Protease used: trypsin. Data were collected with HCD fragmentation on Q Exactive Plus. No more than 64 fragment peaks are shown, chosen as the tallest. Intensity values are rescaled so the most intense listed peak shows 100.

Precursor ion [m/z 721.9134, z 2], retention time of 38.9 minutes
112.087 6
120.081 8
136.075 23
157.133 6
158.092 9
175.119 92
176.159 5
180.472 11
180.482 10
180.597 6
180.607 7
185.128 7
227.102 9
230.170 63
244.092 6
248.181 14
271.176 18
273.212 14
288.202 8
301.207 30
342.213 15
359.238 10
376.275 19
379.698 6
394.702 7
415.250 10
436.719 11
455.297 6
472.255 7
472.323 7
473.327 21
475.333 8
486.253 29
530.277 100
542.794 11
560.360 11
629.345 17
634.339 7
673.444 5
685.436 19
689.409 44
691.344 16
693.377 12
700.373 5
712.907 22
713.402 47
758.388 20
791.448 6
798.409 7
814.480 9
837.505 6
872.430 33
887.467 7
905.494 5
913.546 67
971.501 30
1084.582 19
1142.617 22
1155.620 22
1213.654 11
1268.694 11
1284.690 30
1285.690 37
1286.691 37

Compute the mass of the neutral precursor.
Taking the proton mass 1.00728 off the m/z and then multiplying by 2 gives 1441.812 Da.

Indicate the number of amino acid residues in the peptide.
Number of residues: 11.

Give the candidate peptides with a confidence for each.
[+229.1629]-ANDVENVLALR
Probability correct: 0.99

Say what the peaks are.
112.087  immonium R-17
157.133  int(LA-28)
158.092  y1-17
175.119  y1
185.128  int(LA)
230.170  intact tag
244.092  int(EN)
271.176  y2-17
273.212  a1
288.202  y2
301.207  b1
342.213  y3-17
359.238  y3
415.250  b2
455.297  y4-17
472.323  y4
530.277  b3
629.345  b4
685.436  y6
712.907  prec-18^2+
713.402  prec-17^2+
758.388  b5
814.480  y7
872.430  b6
913.546  y8
971.501  b7
1084.582  b8
1142.617  y10
1155.620  b9
1268.694  b10

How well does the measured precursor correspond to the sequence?
We calculate m/z 721.9119, so the error is +2.1 ppm.

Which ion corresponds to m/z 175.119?
At m/z 175.119 the ion is y1, which denotes the last residue (R), charge 1+.